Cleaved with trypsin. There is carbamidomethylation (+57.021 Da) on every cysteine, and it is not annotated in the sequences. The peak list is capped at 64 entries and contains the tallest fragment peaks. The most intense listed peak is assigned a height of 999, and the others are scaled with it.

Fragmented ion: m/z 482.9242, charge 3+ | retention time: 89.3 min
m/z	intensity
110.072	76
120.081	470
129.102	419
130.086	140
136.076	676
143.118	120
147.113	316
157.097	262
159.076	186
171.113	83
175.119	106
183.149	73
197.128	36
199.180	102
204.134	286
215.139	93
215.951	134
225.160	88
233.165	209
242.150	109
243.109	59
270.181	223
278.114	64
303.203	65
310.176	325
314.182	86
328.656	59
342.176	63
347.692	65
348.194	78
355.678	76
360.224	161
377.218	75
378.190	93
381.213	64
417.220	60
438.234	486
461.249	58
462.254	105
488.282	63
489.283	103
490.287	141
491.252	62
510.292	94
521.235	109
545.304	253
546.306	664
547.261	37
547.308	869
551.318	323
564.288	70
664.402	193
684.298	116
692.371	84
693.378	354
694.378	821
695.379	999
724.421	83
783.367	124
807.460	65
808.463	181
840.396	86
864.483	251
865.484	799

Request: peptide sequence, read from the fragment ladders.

With a charge of 3+, the precursor at m/z 482.9242 amounts to 1445.751 Da as a neutral molecule.

y ladder, read from the C-terminal end, beginning with water plus a proton (19.018):
y1 147.113: +128.095 = K
y2 310.176: +163.063 = Y
y3 381.213: +71.037 = A
y4 438.234: +57.021 = G
y5 551.318: +113.084 = L/I
y6 664.402: +113.084 = L/I
Last y ion to MH+: 782.36 = a stretch that the mass alone does not identify

b ladder as read from the N-terminus, with a proton (1.007) as the base:
b2 278.114: +277.107 = possibly N + Y
b4 521.235: +243.121 = possibly D + K, or R + S
b5 684.298: +163.063 = Y
b6 783.367: +99.069 = V

So far the sequence reads [gap 277.107][gap 243.121]YVLLGAYK, with masses in place of the unread parts. Read L as L or I.

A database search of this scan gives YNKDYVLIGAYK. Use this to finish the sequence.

YN weighs 277.106, for the gap of 277.107.
KD weighs 243.122, for the gap of 243.121.
The whole peptide comes to 1445.755 Da, against 1445.751 measured.

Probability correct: 99%
Peak assignments: immonium Y at 136.08, y4 at 438.23, y1-H2O at 129.10, y2 at 310.18, y5 at 551.32, y1 at 147.11, y6 at 664.40, y1-NH3 at 130.09, b6 at 783.37, b5 at 684.30, internal-IGA at 242.15, b4 at 521.24, y3 at 381.21, b2 at 278.11, internal-DYVL at 491.25